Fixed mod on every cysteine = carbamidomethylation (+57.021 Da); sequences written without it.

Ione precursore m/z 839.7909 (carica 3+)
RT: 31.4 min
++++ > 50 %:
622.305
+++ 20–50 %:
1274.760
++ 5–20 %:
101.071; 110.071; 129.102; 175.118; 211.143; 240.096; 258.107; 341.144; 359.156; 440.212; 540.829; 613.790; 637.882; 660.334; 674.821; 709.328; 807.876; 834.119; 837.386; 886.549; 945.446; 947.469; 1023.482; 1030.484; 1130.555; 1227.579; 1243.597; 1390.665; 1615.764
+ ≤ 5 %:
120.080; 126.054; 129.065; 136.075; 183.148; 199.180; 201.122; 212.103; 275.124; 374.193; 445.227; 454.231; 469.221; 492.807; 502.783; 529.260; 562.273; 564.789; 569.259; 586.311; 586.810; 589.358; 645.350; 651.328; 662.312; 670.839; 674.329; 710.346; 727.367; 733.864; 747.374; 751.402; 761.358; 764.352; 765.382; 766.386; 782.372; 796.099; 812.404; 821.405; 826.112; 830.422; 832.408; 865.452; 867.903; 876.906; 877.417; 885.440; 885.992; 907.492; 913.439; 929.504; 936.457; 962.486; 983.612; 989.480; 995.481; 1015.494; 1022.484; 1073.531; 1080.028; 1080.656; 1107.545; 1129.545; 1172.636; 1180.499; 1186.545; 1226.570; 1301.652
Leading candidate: RLSSSESPQRDPPPPPPPPPLLR [very likely]
PTMs: none
Chemical formula: C112H181N33O33
Precursor mass error: +0.4 ppm
Explained intensity: 44%
Observed mass: 2516.351 Da
Fragment matches:
ion	m/z
Q immonium	101.071
y1	175.118
internal PL-CO	183.148
internal LS	201.122
internal PL	211.143
b7(2+)	374.193
y10(2+)	540.829
b10(2+)	564.789
y11(2+)	589.358
b11-NH3(2+)	613.790
b11(2+)	622.305
y12(2+)	637.882
b6	660.334
b12-NH3(2+)	662.312
b12(2+)	670.839
b13-H2O(2+)	710.346
b7	747.374
precursor-NH3(3+)	834.119
y16(2+)	885.992
y8	886.549
y17(2+)	929.504
y9	983.612
y10	1080.656
y22-NH3(2+)	1172.636
b11-NH3	1226.570
b11	1243.597
y12	1274.760

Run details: Sample details: run type: standard. The method of fragmentation was HCD. These are synthetic peptides, not a digest.